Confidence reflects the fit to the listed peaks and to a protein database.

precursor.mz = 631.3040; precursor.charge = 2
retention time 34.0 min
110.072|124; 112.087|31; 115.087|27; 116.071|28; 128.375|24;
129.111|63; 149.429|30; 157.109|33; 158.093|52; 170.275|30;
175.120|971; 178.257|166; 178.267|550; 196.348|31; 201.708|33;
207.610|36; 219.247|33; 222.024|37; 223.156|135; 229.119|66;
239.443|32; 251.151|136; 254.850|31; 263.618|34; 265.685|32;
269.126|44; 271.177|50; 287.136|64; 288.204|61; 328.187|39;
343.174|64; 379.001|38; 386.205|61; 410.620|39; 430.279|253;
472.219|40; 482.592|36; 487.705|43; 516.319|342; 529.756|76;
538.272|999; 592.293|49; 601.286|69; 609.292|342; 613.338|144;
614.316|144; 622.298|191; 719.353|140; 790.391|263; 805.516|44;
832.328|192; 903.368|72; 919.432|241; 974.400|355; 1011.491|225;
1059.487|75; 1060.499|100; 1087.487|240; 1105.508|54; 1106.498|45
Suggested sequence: ADREAC[Carbamidomethyl]EAALR
Probability correct: 99%
Modifications: carbamidomethylation on C6 | Formula: C49H84N18O19S | Error: +4.2 ppm | Matched intensity: 56% | Cleavages seen: 8 of 10 | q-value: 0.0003 | Protein: Probable adenylate cyclase protein (RHE_CH02684, Q2K6T1) | Residues: 246-256 | Species: Rhizobium etli | Neutral mass: 1260.593 Da | Order not shown by the fragments: A1-D2, C6-E7
Interpreted peaks: y9++ (538.272) | y1 (175.120) | b9 (974.400) | y7 (790.391) | y4 (430.279) | y8 (919.432) | b10 (1087.487) | b7 (832.328) | precursor-H2O++ (622.298) | y6 (719.353) | y9-NH3++ (529.756) | a10 (1059.487) | b8 (903.368) | b3 (343.174) | y2 (288.204) | y1-NH3 (158.093) | y2-NH3 (271.177) | b9++ (487.705) | b4 (472.219) | b5-NH3++ (263.618) | y1-H2O (157.109) | immonium R-NH3 (112.087)

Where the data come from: Species of origin: Rhizobium etli CFN 42. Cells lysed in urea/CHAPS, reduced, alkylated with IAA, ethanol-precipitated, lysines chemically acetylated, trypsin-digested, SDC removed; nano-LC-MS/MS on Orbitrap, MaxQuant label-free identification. Experimental condition: strain: CFN42; material: bacteroids from root nodules; setting: symbiosis with Phaseolus vulgaris; time: 18 days post-inoculation. The protein sample was treated with trypsin for digestion. MS instrument: LTQ | fragmentation: HCD.